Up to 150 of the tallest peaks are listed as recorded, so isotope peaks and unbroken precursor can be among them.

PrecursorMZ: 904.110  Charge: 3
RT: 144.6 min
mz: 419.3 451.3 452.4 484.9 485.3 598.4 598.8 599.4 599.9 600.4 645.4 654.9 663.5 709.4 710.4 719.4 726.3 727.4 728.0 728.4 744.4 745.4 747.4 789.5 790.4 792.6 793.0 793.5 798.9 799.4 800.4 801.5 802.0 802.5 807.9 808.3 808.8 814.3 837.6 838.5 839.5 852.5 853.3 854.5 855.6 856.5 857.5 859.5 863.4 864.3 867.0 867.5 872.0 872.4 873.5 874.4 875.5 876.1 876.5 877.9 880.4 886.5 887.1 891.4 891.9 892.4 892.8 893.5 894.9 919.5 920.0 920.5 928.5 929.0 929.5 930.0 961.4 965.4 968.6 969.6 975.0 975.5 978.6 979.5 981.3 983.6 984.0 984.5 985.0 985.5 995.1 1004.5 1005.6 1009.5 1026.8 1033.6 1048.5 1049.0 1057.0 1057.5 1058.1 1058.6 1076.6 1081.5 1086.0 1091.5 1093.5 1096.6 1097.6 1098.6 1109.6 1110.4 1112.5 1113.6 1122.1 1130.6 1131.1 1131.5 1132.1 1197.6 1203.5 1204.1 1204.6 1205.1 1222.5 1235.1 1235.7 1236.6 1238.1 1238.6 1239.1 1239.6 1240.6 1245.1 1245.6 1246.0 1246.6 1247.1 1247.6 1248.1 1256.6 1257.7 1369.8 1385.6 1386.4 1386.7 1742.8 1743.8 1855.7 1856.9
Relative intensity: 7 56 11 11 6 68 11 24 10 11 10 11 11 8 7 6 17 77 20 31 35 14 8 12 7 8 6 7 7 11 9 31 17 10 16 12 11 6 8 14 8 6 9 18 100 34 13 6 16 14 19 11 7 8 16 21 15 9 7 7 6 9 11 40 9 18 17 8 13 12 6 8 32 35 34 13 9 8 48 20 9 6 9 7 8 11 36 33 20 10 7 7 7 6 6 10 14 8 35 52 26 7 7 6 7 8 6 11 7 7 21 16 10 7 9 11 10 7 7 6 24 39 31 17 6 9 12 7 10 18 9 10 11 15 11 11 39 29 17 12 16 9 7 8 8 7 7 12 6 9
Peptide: LEGGSSNVFSMFEQTQIQEFK(itraq8) (0.99)
Mods: an iTRAQ 8-plex tag on K21 | Formula: C113[13C]7H184N29[15N]O39S | Theoretical neutral mass: 2709.3263 Da | Share of listed intensity explained: 44% | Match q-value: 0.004 | Order not fixed by the main ion series: L1-N7, Q14-T15
Peak labels:
ion	m/z
y1	451.3
y1 iso1	452.4
y5^2+	484.9
y2	598.4
b7	645.4
y8^2+	663.5
y3-18	709.4
b8-18	726.3
y3	727.4
y9^2+	728.0
b8	744.4
b8 iso1	745.4
y10-18^2+	792.6
b15-18^2+	798.9
y10^2+	801.5
b15^2+	807.9
y4-18	837.6
y4-17	838.5
y4-17 iso1	839.5
y4	855.6
y4 iso1	856.5
y11^2+	867.0
b16^2+	872.0
b9-18	873.5
b9-17	874.4
b9	891.4
b17-18^2+	919.5
b17^2+	928.5
y5	968.6
y5 iso1	969.6
b10	978.6
b10 iso1	979.5
y13^2+	984.0
y14^2+	1033.6
b19^2+	1057.0
b11-18	1091.5
y6	1096.6
y6 iso1	1097.6
b11	1109.6
b11 iso1	1110.4
b20^2+	1130.6
b12-18	1238.6
b12	1256.6
b12 iso1	1257.7
b13	1385.6
b16	1742.8

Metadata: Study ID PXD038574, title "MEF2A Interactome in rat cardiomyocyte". The analysed material came from Rattus norvegicus. Recorded for this sample: strain: Sprague Dawley; material: primary neonatal cardiomyocytes; treatment: anti-Flag immunoprecipitation; medium: DMEM/F12 with 10% fetal bovine serum; mixed conditions: 3 Flag-MEF2A transfected and 3 non-transfected control IPs. Digest: trypsin. Tandem mass spectra were obtained on Orbitrap Fusion by means of CID fragmentation. Low-resolution MS/MS; allow 0.5 m/z on fragment masses.